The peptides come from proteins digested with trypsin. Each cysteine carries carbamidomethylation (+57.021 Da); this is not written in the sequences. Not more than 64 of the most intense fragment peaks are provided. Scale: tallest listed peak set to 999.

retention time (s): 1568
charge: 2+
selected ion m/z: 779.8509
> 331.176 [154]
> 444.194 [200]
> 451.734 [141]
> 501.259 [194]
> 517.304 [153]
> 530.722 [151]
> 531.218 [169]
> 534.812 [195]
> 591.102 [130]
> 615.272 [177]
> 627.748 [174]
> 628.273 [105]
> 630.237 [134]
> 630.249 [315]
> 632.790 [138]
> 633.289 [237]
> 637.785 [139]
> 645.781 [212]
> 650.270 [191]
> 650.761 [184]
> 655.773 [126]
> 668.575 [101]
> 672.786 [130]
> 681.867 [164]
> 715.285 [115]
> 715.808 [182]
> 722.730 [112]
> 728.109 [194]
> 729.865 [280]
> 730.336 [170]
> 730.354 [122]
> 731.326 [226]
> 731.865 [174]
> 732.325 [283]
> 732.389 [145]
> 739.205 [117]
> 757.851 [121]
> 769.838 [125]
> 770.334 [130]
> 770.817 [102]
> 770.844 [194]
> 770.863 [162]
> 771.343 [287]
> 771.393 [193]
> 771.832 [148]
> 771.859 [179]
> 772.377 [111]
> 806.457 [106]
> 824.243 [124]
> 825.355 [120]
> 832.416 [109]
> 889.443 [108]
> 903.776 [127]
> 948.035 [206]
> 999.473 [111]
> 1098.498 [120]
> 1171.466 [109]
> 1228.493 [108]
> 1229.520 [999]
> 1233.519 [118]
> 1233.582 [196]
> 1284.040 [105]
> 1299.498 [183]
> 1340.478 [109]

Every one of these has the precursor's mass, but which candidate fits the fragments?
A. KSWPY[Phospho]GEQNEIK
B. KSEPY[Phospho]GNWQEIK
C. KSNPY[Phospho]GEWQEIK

Select C (KSNPY[Phospho]GEWQEIK).

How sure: confident
Matched peaks:
m/z 517.304: y4
m/z 615.272: y9^2
m/z 715.808: y11^2
m/z 770.844: precursor-18^2
m/z 771.343: precursor-17^2
m/z 832.416: y6
m/z 889.443: y7
m/z 1229.520: y9
m/z 1299.498: b10